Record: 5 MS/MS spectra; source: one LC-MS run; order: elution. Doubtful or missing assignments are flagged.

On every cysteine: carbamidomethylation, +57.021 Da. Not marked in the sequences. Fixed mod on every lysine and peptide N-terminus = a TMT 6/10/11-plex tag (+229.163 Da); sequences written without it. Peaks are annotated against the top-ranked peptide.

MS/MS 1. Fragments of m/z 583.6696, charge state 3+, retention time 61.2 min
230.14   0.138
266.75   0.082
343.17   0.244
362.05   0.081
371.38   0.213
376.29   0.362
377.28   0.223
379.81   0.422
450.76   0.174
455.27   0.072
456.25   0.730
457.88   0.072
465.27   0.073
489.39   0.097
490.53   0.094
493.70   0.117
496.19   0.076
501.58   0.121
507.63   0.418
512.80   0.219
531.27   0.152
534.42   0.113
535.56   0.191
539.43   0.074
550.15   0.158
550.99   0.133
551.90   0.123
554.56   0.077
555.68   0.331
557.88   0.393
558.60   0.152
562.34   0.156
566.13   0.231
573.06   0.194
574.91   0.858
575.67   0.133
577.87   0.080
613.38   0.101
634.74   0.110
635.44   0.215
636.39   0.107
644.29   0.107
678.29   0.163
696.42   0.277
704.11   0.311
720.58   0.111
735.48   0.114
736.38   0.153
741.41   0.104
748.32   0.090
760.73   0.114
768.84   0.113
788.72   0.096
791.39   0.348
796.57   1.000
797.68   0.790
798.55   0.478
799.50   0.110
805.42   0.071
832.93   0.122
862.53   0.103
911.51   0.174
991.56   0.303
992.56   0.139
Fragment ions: y(4)^2 379.81, y(8)^2 557.88, y(1) 376.29, y(10)^2 704.11, b(7) 991.56, b(1) 343.17, b(3) 635.44, b(7) M+1 992.56, y(7)^2 501.58, b(3) M+1 636.39, b(6) 862.53, b(4) 748.32, y(2)^2 266.75, precursor-18^3 577.87, b(7)^2 496.19, b(5) 805.42
Top candidate: LYELGGEPERK - fairly high, 95%
Cleavages seen: 8 of 10
Neutral mass: 1747.987 Da

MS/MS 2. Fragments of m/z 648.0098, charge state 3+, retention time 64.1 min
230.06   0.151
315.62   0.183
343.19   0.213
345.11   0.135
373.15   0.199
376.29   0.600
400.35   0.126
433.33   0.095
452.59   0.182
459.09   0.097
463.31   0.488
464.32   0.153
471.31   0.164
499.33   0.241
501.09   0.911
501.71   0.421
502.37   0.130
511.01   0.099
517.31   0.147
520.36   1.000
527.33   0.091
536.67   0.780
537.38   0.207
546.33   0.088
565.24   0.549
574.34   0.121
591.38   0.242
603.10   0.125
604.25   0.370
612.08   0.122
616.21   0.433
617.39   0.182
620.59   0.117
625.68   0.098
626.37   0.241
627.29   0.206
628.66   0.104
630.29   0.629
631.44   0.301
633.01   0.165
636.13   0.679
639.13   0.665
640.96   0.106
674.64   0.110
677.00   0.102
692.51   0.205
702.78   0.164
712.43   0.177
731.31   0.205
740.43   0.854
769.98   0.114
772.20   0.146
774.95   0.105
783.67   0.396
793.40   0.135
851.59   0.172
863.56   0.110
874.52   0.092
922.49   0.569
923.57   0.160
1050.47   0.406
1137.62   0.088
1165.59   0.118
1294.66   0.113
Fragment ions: y(3) 520.36, b(11)^2 740.43, y(1) 376.29, b(6) 922.49, y(2) 463.31, b(7) 1050.47, b(12)^2 783.67, b(3) 591.38, b(1) 343.19, b(4) 692.51, b(6) M+1 923.57, y(2) M+1 464.32, b(5) 793.40, b(8)-18^2 or b(3)-17 574.34, b(8) 1165.59, b(9) 1294.66, b(12)-18^2 774.95, y(7)^2 511.01, y(9)^2 625.68
Top candidate: LFTTTEQDEQGSK - high, 99%
Cleavages seen: 11 of 12
Neutral mass: 1941.008 Da

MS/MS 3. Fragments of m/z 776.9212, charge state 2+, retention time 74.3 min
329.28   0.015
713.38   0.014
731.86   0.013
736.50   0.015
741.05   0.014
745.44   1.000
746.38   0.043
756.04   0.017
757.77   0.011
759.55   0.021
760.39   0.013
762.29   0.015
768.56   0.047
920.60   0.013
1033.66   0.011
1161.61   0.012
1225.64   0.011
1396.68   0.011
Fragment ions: none made
Top candidate: AVENYLIQM(ox)AR - low, 50%; else anything else - low, 50%
Neutral mass: 1551.828 Da

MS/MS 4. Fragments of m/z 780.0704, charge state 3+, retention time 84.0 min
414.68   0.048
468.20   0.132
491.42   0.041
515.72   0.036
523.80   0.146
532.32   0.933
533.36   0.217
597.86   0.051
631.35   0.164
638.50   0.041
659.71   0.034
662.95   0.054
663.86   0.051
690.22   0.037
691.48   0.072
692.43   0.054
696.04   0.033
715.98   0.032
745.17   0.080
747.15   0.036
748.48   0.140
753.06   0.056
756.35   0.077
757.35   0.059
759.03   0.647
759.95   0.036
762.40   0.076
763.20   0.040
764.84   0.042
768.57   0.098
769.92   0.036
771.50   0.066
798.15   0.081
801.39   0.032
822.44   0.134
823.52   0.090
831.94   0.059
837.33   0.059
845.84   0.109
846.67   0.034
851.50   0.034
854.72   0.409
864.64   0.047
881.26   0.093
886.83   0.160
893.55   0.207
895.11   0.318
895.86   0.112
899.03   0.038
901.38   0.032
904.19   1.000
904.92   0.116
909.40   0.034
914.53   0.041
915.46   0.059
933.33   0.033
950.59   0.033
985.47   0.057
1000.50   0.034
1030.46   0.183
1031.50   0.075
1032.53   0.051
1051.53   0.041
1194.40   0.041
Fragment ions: b(17)^2 904.19, y(4) 532.32, y(15)^2 759.03, b(16)^2 854.72, b(17)-18^2 895.11, y(4) M+1 533.36, b(7) 893.55, y(5) 631.35, b(6) 822.44, b(6) M+1 823.52, b(15)^2 798.15, y(8) 915.46, b(9) 1051.53, b(8) 950.59, y(7) 801.39
Top candidate: ATGSYIAGTNGNSNGLVPM(ox)LR - fairly high, 90%
Cleavages seen: 9 of 20
Neutral mass: 2337.189 Da

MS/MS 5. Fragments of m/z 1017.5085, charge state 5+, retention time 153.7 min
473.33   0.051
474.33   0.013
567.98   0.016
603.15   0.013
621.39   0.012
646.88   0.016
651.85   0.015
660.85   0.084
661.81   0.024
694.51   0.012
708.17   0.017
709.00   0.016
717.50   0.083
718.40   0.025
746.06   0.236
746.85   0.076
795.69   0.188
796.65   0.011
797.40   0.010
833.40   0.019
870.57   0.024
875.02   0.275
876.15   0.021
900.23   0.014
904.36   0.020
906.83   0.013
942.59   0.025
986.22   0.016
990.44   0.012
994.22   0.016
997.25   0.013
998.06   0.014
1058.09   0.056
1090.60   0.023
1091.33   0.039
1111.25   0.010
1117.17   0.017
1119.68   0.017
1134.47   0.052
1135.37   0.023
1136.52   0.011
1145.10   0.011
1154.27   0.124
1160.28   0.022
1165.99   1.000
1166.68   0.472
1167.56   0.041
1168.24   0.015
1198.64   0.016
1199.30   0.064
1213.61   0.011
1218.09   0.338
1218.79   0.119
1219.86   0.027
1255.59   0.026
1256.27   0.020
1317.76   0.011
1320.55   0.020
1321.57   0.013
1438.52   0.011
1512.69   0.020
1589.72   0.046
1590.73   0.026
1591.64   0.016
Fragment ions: y(28)^3 1165.99, y(30)^3 1218.09, b(11)^2 746.06, b(12)^2 795.69, b(9)^2 660.85, b(10)^2 717.50, b(8) 1134.47, y(2) 473.33, b(12) 1589.72, y(31)^3 1255.59, b(12) M+1 1590.73, b(8) M+1 1135.37, y(26)^3 1090.60, y(2) M+1 474.33
Top candidate: EAM(ox)QQADDWLGVPQVITPEEIIHPDVDEHSVM(ox)TYLSQFPK - fairly high, 90%
Cleavages seen: 7 of 39
Neutral mass: 5082.506 Da

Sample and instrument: The analysed material came from Homo sapiens. Conditions of this sample: fraction: 5. The sample was digested using trypsin. Note that the data were acquired on Orbitrap Fusion Lumos with CID fragmentation. Fragment tolerance: 0.5 m/z.